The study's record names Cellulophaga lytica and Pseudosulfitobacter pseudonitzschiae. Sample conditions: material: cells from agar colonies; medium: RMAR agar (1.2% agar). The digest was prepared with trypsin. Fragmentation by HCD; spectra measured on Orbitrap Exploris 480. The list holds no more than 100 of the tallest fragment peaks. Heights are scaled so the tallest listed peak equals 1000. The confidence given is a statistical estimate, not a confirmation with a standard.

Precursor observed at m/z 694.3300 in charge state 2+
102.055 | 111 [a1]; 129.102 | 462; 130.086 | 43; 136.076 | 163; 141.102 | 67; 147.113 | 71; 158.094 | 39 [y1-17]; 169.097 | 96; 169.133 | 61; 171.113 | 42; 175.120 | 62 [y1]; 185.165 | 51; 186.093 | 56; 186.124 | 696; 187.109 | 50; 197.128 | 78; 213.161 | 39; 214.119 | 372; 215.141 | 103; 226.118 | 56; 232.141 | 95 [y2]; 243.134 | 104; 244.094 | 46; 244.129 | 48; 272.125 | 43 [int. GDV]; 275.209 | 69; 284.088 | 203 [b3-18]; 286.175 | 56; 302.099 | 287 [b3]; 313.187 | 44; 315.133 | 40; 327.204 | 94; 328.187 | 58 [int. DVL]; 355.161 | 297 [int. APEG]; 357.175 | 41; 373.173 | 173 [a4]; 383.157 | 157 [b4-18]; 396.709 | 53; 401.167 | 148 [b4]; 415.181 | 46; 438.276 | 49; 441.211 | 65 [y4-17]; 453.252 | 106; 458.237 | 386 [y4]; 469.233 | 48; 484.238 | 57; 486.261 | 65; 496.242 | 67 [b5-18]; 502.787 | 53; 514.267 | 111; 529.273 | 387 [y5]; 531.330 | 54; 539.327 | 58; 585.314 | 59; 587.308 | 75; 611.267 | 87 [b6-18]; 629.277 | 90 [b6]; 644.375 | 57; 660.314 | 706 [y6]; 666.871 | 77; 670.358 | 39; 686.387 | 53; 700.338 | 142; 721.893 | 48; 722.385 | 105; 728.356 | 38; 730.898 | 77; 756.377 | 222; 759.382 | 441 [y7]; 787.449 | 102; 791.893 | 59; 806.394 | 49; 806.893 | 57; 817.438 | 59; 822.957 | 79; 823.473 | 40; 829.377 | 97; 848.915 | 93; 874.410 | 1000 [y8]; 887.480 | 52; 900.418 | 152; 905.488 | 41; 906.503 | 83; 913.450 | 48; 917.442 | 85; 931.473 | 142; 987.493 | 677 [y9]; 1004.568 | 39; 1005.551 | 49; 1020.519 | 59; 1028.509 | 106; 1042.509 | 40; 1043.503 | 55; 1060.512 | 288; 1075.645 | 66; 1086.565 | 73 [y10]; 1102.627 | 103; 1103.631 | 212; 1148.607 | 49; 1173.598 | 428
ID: EGDVLDVMAPEGR
Probability correct: 0.99
Modifications: none | Chemical formula: C57H94N16O22S | Monoisotopic mass: 1386.6449 Da | Matched intensity: 43% | Bonds covered: 9 of 12 | From protein: Nitric oxide dioxygenase (Celly_1376, F0RHT9) | Protein positions: 90-102 | Species: Cellulophaga lytica | Order not fixed by the main ion series: E1-D3, P10-E11
Likely also present: NVIENMFTYKK, charge 2, m/z 693.86; its peaks: y1 at 147.113 | b2 at 214.119 | y2 at 275.209 | b3 at 327.204 | y5 at 686.387 | y7 at 931.473 | y8 at 1060.512 | y9 at 1173.598